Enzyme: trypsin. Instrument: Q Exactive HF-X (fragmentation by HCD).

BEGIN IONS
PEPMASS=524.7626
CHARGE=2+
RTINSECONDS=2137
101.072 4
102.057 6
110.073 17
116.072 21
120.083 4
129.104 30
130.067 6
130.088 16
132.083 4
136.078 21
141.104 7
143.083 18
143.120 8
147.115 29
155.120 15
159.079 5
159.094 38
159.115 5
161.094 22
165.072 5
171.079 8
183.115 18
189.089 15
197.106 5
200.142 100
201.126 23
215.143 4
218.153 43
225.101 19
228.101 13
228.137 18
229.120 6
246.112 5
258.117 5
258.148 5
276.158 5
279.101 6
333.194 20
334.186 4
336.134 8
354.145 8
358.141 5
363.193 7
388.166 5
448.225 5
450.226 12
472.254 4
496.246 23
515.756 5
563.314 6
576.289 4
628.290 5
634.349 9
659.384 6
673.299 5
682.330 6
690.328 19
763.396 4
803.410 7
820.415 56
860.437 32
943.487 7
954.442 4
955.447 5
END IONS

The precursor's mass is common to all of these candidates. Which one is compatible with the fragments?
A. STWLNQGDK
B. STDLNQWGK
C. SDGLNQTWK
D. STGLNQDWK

D (STGLNQDWK).

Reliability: near certain
Peak assignments: immonium W 159.094, y7 860.437, y1-H2O 129.104, y1 147.115, a2 161.094, y2 333.194, y5 690.328, y1-NH3 130.088, b2 189.089, b3-H2O 228.101, b2-H2O 171.079, y6 803.410, y3 448.225, prec-H2O++ 515.756, y5-NH3 673.299, b3 246.112, int. NQD 358.141, immonium Q 101.072, y4 576.289